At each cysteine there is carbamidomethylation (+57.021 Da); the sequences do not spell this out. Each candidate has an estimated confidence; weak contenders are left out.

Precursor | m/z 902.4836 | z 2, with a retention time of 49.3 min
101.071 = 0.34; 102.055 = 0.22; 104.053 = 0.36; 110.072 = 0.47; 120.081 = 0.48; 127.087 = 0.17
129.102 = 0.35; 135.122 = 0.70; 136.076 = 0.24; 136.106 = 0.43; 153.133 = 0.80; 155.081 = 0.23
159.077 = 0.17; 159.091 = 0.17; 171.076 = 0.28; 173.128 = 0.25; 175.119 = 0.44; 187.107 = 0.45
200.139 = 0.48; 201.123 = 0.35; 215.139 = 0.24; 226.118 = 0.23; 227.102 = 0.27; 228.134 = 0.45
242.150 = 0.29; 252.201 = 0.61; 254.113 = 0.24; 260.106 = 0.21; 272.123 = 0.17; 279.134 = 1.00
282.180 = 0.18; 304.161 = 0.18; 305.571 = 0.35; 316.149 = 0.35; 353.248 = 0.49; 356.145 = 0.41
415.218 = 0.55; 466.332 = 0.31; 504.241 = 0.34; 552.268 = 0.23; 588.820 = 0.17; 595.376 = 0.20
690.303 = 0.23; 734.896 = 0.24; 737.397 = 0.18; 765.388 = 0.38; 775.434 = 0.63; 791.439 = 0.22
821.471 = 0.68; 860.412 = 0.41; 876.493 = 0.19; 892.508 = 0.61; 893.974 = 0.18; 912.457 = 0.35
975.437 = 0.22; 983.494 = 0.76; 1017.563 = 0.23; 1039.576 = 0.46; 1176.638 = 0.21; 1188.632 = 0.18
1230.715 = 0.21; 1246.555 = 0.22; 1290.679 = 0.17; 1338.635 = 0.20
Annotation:
y1+ +K[Label:13C(6)]: 153.13
y2+ +V: 252.20
y3+ +T: 353.25
y4+ +L: 466.33
y5+ +E: 595.38
y7+ +PE: 821.47
y8+ +A: 892.51
y9+ +F: 1039.58
y10+ +H: 1176.64
y10++: 588.82
y11+ +N: 1290.68
b2+ +VS: 187.11
b4+ +LD: 415.22
b7+ +VNH: 765.39
b8+ +F: 912.46
b9+ +A: 983.49
b12+ +PEE: 1338.64
y1-H2O+: 135.12
y1-NH3+: 136.11
b3-H2O+: 282.18
a7+: 737.40
precursor-NH3++: 893.97
internal SL-CO: 173.13
internal SL: 201.12
internal LT: 215.14
internal PE: 227.10
internal SLD: 316.15
internal PEE: 356.15
imm E: 102.06
imm H: 110.07
imm F: 120.08
Match: VSLDVNHFAPEELTVK[Label:13C(6)] [very strong]
Elemental formula: C75[13C]6H128N20O26; Calculated monoisotopic mass: 1802.9510 Da; Intensity explained: 55%; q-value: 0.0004; From protein: Heat shock protein beta-1 (Hspb1, P14602); Residues: 101-116; Residues the ladder does not order: V1-S2, L3-D4, P10-E11

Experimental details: The biological source of the sample is Mus musculus. The sample: treatment: pulsed SILAC heavy lysine diet. Digest: trypsin. Fragmentation technique: HCD.